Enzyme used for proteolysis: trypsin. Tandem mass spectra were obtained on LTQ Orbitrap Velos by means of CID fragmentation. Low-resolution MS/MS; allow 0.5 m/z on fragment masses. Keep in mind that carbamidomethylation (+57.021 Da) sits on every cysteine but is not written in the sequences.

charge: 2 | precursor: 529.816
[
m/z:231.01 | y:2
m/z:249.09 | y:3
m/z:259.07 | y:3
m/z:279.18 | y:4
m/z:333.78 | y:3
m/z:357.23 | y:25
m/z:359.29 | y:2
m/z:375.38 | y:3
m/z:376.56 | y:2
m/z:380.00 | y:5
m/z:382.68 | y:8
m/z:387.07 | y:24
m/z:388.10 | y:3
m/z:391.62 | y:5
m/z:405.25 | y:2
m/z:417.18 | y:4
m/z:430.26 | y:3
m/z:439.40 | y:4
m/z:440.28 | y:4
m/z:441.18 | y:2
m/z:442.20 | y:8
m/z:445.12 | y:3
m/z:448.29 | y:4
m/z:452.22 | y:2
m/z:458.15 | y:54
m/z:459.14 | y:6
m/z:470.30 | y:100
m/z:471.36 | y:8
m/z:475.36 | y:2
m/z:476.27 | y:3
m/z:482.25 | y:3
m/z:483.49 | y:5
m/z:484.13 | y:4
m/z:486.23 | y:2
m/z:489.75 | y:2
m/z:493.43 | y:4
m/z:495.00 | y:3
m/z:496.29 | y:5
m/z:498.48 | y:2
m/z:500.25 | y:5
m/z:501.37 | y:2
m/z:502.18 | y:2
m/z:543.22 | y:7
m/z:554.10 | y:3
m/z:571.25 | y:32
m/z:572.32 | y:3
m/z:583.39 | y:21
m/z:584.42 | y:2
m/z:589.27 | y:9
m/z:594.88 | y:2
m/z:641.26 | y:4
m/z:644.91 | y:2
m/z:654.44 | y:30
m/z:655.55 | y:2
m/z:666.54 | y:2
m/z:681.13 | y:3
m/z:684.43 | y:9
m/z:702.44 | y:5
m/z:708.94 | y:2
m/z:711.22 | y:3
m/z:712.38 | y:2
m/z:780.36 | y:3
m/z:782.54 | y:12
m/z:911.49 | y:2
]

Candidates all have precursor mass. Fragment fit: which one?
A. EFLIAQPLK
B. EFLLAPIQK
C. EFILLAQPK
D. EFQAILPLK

Select D (EFQAILPLK). The b and y ion matches total 4 for A, 3 for B, 2 for C and 10 for D.

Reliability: secure, 99%
Assigned peaks: y3 (357.23); y4 (470.30); y5 (583.39); y6 (654.44); y7 (782.54); b3 (405.25); b4 (476.27); b5 (589.27); b6 (702.44); b2-H2O (259.07); b3-H2O (387.07); b4-H2O (458.15); b5-H2O (571.25); b6-H2O (684.43); a2 (249.09); y4 iso1 (471.36); y5 iso1 (584.42); y6 iso1 (655.55)